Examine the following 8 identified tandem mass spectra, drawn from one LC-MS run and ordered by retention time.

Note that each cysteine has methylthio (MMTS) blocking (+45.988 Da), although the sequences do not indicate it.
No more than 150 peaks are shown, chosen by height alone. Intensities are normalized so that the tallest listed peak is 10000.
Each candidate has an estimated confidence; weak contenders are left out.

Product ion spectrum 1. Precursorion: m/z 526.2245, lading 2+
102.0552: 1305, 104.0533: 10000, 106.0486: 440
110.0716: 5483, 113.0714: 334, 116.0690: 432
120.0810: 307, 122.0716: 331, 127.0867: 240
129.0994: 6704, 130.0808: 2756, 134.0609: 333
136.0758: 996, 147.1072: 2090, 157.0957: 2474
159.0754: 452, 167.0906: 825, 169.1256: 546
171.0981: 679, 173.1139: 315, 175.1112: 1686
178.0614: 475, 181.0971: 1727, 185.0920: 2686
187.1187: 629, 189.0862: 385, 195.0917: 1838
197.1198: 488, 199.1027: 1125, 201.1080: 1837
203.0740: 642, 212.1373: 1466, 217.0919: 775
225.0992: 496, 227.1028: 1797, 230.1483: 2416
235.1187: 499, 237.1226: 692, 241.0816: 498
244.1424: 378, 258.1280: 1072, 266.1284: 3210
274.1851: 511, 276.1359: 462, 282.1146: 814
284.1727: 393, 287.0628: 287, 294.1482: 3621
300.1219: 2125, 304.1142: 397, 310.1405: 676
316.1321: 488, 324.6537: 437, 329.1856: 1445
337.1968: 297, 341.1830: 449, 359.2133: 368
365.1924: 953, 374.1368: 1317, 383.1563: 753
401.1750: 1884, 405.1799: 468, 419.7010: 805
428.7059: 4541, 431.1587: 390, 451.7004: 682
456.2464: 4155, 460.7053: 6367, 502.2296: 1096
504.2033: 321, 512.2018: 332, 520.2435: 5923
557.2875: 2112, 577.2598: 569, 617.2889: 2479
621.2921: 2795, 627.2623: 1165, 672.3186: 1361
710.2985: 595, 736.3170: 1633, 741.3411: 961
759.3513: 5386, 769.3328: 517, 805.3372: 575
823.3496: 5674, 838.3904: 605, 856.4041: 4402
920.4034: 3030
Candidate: MPSDTPEM(+15.99)K
Probability correct: 0.99
Mass error: -1.6 ppm
Matched peaks: 102.0552 is imm. E, 104.0533 is imm. M, 201.1080 is a2, 230.1483 is y2-64, 276.1359 is y2-18, 294.1482 is y2, 304.1142 is internal SDT, 316.1321 is b3, 374.1368 is internal PEM(+15.99), 405.1799 is y3-18, 428.7059 is y8-64^2, 431.1587 is b4, 451.7004 is y8-18^2, 456.2464 is y4-64, 460.7053 is y8^2, 502.2296 is y4-18, 520.2435 is y4, 621.2921 is y5, 627.2623 is internal PSDTPE, 672.3186 is y6-64, 736.3170 is y6, 759.3513 is y7-64, 805.3372 is y7-18, 823.3496 is y7, 856.4041 is y8-64, 920.4034 is y8

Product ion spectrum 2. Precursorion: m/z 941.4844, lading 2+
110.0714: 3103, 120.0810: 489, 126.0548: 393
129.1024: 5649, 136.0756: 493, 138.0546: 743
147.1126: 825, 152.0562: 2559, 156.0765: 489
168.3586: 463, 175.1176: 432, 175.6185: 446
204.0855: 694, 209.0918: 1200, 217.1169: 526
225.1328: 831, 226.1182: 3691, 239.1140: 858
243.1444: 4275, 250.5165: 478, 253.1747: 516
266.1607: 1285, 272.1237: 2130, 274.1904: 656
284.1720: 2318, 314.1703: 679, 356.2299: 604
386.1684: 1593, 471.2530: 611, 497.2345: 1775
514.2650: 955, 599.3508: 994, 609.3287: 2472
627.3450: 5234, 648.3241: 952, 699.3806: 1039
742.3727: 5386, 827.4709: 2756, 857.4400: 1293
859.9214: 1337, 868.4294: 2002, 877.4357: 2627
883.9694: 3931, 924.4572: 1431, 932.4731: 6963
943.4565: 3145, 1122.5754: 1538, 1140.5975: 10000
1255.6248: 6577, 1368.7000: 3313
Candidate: DGVNKIDPTDKNSLTHK
Probability correct: 0.99
Mass error: -2.6 ppm
Matched peaks: 110.0714 is imm. H, 129.1024 is y1-18, 147.1126 is y1, 239.1140 is internal TH, 243.1444 is internal NK, 266.1607 is y2-18, 272.1237 is b3, 284.1720 is y2, 356.2299 is internal NKI, 386.1684 is b4, 471.2530 is internal NKID, 497.2345 is b5-17, 514.2650 is b5, 599.3508 is a6, 609.3287 is b6-18, 627.3450 is b6, 699.3806 is y6, 742.3727 is b7, 827.4709 is y7, 859.9214 is b16-17^2, 868.4294 is b16^2, 883.9694 is y16^2, 932.4731 is prec-18^2, 1122.5754 is y10-18, 1140.5975 is y10, 1255.6248 is y11, 1368.7000 is y12

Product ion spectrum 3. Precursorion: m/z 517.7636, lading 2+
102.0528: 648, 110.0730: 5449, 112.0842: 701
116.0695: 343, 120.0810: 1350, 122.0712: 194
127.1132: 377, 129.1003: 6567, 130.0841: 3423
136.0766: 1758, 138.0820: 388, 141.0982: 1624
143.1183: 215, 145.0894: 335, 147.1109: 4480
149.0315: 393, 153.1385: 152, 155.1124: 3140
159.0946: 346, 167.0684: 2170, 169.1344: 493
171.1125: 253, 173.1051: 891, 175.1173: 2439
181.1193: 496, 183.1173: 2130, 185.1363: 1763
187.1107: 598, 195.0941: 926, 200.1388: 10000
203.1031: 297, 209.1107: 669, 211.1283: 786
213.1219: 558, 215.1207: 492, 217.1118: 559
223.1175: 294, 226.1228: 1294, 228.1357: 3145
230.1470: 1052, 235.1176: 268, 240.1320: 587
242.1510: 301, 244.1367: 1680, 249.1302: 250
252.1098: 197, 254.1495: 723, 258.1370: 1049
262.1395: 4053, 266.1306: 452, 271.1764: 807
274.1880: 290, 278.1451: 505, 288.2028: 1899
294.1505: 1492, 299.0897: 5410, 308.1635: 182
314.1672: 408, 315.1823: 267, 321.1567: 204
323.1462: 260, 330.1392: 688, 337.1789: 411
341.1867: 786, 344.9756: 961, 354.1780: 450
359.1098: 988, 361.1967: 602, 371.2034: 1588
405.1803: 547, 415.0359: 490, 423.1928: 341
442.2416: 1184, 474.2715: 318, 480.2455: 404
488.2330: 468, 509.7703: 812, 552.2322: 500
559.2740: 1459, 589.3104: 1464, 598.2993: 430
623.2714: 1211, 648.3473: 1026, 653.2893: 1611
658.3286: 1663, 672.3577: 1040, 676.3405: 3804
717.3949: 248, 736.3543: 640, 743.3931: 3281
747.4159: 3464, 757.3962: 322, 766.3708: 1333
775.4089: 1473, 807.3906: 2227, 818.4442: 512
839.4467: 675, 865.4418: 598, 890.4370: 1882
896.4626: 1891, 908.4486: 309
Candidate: NIALAEEM(+15.99)K
Probability correct: 0.99
Mass error: +1.2 ppm
Matched peaks: 130.0841 is y1-17, 147.1109 is y1, 200.1388 is a2, 228.1357 is b2, 271.1764 is a3, 294.1505 is y2, 405.1803 is y3-18, 423.1928 is y3, 488.2330 is y4-64, 552.2322 is y4, 559.2740 is y5-64, 623.2714 is y5, 672.3577 is y6-64, 736.3543 is y6, 743.3931 is y7-64, 807.3906 is y7

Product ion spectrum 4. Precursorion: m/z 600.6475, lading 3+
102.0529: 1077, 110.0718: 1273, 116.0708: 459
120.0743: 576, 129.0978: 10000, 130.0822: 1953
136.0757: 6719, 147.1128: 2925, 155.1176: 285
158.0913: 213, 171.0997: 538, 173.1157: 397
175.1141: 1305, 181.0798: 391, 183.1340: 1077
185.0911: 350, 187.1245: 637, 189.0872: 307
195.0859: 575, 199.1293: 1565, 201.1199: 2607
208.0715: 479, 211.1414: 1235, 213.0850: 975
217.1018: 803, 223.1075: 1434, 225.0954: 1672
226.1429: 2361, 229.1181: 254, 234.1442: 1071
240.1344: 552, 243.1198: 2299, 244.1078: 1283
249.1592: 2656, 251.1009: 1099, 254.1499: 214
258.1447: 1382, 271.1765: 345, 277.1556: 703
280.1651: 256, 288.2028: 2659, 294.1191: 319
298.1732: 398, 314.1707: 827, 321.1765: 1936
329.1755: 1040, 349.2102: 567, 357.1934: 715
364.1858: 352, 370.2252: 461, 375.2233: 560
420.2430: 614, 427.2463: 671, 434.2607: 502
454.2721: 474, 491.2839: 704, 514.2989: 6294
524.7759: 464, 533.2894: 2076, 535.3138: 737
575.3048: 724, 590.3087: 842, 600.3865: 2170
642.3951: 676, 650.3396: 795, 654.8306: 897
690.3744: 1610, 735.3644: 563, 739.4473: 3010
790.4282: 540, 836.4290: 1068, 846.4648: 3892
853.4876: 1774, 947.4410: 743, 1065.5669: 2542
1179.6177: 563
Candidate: KSYLENPDNPKPELR
Probability correct: 0.99
Mass error: -0.4 ppm
Matched peaks: 136.0757 is imm. Y, 158.0913 is y1-17, 271.1765 is y2-17, 288.2028 is y2, 364.1858 is internal SYL, 370.2252 is y6^2, 427.2463 is y7^2, 514.2989 is y4, 524.7759 is y9-17^2, 533.2894 is y9^2, 590.3087 is y10^2, 642.3951 is y5, 654.8306 is y11^2, 735.3644 is b6, 739.4473 is y6, 836.4290 is y14^2, 853.4876 is y7, 947.4410 is b8, 1065.5669 is y9, 1179.6177 is y10

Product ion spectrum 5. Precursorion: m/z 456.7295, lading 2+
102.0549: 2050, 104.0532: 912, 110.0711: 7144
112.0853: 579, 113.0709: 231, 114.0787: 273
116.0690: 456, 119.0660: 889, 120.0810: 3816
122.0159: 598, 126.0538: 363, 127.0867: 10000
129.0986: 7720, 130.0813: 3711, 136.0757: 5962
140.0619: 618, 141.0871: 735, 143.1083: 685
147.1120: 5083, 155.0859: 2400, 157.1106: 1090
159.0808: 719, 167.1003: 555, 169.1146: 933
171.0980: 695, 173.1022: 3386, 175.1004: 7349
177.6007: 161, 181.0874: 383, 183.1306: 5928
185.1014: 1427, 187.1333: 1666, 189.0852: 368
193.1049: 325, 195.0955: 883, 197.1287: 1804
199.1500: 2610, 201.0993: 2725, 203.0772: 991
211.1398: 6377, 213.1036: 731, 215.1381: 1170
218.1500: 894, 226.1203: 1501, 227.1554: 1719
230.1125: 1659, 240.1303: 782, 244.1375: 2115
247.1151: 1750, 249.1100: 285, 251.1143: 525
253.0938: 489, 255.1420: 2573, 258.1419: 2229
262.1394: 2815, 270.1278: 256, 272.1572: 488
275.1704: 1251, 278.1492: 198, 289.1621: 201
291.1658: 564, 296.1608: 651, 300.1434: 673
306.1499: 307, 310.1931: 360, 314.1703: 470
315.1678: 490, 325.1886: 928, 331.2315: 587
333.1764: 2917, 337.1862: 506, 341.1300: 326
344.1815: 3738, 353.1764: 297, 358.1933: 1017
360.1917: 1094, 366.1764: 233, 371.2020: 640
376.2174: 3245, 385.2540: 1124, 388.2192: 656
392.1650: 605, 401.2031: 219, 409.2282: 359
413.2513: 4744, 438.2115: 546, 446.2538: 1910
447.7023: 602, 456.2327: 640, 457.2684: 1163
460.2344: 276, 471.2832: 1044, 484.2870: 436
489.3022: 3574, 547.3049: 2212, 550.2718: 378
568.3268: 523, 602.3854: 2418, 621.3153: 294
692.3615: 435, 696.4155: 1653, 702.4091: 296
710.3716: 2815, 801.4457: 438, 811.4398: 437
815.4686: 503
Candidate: AMYTLADK
Probability correct: 0.99
Mass error: +2.4 ppm
Matched peaks: 104.0532 is imm. M, 136.0757 is imm. Y, 147.1120 is y1, 262.1394 is y2, 315.1678 is y3-18, 333.1764 is y3, 446.2538 is y4, 547.3049 is y5, 692.3615 is y6-18, 710.3716 is y6

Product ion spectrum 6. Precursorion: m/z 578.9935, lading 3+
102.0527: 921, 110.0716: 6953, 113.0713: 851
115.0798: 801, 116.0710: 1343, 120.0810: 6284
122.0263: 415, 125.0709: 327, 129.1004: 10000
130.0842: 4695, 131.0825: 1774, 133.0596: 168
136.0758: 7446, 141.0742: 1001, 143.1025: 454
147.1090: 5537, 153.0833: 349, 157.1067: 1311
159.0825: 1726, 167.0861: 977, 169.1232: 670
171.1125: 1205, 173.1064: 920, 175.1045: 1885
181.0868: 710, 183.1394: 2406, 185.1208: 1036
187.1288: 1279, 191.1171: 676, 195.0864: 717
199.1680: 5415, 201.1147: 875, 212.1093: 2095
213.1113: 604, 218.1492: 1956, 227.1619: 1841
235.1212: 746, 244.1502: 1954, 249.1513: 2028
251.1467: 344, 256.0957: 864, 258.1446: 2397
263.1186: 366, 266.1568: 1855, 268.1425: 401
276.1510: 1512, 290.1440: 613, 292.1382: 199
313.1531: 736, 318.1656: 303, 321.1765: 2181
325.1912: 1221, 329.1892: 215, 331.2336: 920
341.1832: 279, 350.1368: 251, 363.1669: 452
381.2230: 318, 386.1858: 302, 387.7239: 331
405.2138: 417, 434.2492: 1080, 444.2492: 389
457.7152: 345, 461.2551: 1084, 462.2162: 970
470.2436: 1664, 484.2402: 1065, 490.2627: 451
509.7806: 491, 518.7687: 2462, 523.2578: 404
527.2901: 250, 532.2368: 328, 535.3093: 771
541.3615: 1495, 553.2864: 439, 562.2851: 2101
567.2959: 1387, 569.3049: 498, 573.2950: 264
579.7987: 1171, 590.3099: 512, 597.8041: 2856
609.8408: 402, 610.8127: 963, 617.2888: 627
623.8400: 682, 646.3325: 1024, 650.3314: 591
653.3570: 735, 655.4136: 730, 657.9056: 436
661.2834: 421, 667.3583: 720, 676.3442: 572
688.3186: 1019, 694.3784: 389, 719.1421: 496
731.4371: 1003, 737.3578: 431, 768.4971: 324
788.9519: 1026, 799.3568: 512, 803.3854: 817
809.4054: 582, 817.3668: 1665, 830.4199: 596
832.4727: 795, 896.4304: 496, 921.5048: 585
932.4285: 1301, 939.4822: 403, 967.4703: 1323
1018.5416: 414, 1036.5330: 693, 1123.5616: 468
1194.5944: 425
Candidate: ASDFVRPGHINPLIAK
Probability correct: 0.99
Mass error: +0.6 ppm
Matched peaks: 110.0716 is imm. H, 120.0810 is imm. F, 130.0842 is y1-17, 131.0825 is a2, 218.1492 is y2, 256.0957 is b3-18, 292.1382 is internal PGH, 331.2336 is y3, 350.1368 is internal SDF, 484.2402 is b9^2, 541.3615 is y5, 597.8041 is b11^2, 646.3325 is b12^2, 655.4136 is y6, 657.9056 is y12^2, 676.3442 is b6, 731.4371 is y13^2, 768.4971 is y7, 788.9519 is y14^2, 830.4199 is b8, 832.4727 is y15^2, 939.4822 is a9, 967.4703 is b9, 1194.5944 is b11

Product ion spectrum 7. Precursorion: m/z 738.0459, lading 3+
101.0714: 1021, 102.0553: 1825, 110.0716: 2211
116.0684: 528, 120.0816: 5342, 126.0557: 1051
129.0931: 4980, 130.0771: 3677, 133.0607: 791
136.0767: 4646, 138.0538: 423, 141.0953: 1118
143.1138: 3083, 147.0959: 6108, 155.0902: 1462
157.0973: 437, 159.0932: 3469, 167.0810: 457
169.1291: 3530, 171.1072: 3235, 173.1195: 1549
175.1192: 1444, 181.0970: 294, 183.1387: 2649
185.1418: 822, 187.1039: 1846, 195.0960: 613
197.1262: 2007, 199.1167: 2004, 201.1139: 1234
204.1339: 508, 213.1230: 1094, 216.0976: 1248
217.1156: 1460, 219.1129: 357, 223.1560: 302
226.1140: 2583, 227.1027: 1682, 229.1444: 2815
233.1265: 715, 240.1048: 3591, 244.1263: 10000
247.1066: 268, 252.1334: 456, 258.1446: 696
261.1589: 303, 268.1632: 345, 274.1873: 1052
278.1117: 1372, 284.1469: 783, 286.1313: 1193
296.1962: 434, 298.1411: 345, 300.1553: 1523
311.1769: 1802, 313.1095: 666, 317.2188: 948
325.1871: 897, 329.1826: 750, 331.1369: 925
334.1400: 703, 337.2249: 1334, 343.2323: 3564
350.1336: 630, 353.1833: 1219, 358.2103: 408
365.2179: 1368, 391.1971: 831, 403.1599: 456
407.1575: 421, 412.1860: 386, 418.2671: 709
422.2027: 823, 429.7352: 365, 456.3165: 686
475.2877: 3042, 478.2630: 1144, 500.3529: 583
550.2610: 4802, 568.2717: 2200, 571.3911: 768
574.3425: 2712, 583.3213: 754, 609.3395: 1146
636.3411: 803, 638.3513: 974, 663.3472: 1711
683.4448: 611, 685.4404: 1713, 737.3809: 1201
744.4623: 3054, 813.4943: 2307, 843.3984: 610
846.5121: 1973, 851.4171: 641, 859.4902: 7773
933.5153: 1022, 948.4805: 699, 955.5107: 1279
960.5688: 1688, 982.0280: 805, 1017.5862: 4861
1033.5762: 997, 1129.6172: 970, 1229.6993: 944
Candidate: (-17.03)-QQLNTIWTDNGVDGLVGTGIK
Probability correct: 0.90
Mass error: -0.6 ppm
Matched peaks: 101.0714 is imm. Q, 159.0932 is imm. W, 229.1444 is y5-18^2, 317.2188 is y3, 325.1871 is a3, 353.1833 is b3, 418.2671 is y4, 475.2877 is y5, 550.2610 is b5-18, 568.2717 is b5, 663.3472 is b6-18, 744.4623 is y8, 859.4902 is y9, 1129.6172 is y12

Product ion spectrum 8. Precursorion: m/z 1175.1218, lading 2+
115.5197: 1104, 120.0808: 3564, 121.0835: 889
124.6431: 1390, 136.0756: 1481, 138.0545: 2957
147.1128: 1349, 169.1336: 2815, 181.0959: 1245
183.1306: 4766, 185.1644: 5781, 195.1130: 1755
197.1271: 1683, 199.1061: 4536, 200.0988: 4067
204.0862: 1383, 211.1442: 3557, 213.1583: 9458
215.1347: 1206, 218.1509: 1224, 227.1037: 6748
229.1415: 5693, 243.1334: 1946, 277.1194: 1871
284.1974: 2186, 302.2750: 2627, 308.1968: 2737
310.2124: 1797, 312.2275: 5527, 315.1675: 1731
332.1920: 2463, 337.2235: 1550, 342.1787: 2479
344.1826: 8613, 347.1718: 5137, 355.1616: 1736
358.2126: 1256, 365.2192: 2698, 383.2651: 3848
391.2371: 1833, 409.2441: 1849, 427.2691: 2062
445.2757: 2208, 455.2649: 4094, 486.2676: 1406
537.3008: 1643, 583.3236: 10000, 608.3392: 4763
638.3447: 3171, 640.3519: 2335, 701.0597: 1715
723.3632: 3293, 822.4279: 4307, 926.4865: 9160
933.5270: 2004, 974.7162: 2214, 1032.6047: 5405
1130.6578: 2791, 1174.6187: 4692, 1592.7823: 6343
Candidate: VIVAMGSVTQALEEVVDYLNAK
Probability correct: 0.90
Mass error: -0.3 ppm
Matched peaks: 136.0756 is imm. Y, 147.1128 is y1, 185.1644 is a2, 213.1583 is b2, 218.1509 is y2, 284.1974 is internal IVA, 312.2275 is b3, 315.1675 is y3-17, 332.1920 is y3, 383.2651 is b4, 445.2757 is y4, 608.3392 is y5, 640.3519 is b7-18, 723.3632 is y6, 822.4279 is y7

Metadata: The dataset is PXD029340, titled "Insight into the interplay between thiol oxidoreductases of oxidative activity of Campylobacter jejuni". Sample source (organism): Campylobacter jejuni subsp. jejuni 81116. Conditions of this sample: strain: 81116; genome: CP000814; material: cells; extract: periplasmic proteins (osmotic shock, TCA precipitation); medium: BHI with 5% fetal bovine serum; time: 16-18 h; setting: microaerobic, 37 °C. Proteins were cut into peptides with trypsin. The measurements were made on Q Exactive.